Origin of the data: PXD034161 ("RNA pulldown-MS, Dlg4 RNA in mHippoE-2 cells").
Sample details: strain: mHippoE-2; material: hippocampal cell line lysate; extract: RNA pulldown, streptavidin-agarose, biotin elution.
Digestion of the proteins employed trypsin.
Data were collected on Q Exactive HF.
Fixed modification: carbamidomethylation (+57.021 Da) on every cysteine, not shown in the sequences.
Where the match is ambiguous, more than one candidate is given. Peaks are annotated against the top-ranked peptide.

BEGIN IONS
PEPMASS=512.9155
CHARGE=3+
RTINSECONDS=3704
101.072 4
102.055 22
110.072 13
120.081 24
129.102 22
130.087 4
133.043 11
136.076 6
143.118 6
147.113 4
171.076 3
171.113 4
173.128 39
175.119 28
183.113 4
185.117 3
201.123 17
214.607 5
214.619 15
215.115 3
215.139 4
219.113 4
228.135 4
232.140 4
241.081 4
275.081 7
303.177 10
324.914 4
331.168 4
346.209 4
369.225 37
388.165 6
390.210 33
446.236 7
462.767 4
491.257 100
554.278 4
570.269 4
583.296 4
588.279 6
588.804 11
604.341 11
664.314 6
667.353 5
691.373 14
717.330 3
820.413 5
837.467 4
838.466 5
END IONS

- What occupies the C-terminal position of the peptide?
  Arginine (R)

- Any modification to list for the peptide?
  No.

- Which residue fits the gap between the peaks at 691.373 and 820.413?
  The interval measures 129.040 and matches glutamate (E), residue mass 129.043.

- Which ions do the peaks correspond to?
  y1 +R = 175.119; y2 +G = 232.140; y3 +A = 303.177; y4 +S = 390.210; y5 +T = 491.257; y6 +I = 604.341; y7 +S = 691.373; y8 +E = 820.413; b2 +SL = 201.123; b5 +CNL = 588.279; b6 +E = 717.330; y2-17 = 215.115; b2-18 = 183.113; b5-18 = 570.269; a2 = 173.128; int(IT) = 215.139; int(NL) = 228.135; int(CN) = 275.081; int(LCN) = 388.165; imm(E) = 102.055; imm(C(cam)) = 133.043

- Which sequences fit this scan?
  SLCNLEESITSAGR
ID confidence: almost certain, 99%

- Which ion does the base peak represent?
  That's y5 at m/z 491.257, in other words the last 5 residues (TSAGR), charge 1+.

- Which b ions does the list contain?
  b2, b5 and b6.